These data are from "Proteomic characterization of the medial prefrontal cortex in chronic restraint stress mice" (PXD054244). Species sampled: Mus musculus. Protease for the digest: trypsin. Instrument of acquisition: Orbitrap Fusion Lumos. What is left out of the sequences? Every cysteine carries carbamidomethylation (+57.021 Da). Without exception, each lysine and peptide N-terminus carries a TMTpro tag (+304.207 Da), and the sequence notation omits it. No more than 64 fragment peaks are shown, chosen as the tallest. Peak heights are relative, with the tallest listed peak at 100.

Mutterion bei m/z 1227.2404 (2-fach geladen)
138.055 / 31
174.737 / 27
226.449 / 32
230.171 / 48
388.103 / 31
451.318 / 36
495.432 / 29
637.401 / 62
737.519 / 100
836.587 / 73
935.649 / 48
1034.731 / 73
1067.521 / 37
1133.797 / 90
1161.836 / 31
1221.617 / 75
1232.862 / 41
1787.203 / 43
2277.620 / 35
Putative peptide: KVVVVVPNEEDWK - 99%
Monoisotopic mass: 2452.4511 Da; Mass error: +6.2 ppm; Matched intensity: 64%; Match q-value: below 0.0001; Observed mass: 2452.466 Da
Explained peaks: 737.519 (b1); 1133.797 (b5); 1221.617 (y7); 1034.731 (b4); 836.587 (b2); 637.401 (y2); 935.649 (b3); 1232.862 (b6); 451.318 (y1)